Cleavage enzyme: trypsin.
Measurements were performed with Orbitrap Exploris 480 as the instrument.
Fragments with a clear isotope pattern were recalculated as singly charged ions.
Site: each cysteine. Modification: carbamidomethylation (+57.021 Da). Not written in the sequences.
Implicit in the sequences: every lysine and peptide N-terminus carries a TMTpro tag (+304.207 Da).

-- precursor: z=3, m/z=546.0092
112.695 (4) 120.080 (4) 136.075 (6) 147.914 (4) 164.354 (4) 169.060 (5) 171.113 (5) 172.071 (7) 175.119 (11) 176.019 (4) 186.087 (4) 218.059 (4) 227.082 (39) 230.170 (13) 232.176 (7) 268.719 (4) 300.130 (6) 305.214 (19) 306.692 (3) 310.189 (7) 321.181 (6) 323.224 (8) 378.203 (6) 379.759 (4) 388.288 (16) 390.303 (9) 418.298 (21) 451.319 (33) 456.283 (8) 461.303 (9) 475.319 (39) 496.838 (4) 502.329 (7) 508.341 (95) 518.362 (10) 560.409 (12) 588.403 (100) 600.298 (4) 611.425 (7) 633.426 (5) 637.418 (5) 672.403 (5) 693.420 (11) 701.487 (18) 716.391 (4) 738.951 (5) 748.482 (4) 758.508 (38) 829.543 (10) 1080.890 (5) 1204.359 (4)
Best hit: IGLLGANGQGK (0.90)
Chemical formula: C60[13C]14H128N16[15N]4O20
Theoretical neutral mass: 1634.9965 Da
Backbone bonds with an ion: 9 of 10
Observed mass: 1635.006 Da
Ion assignments: y1 (451.319) | y2 (508.341) | y4 (693.420) | b1 (418.298) | b2 (475.319) | b3 (588.403) | b4 (701.487) | b5 (758.508) | b6 (829.543) | y3-NH3^2+ (310.189) | a1 (390.303) | a3 (560.409) | GL internal (171.113) | NG internal (172.071) | AN internal (186.087) | NGQ internal (300.130) | cleaved tag (305.214)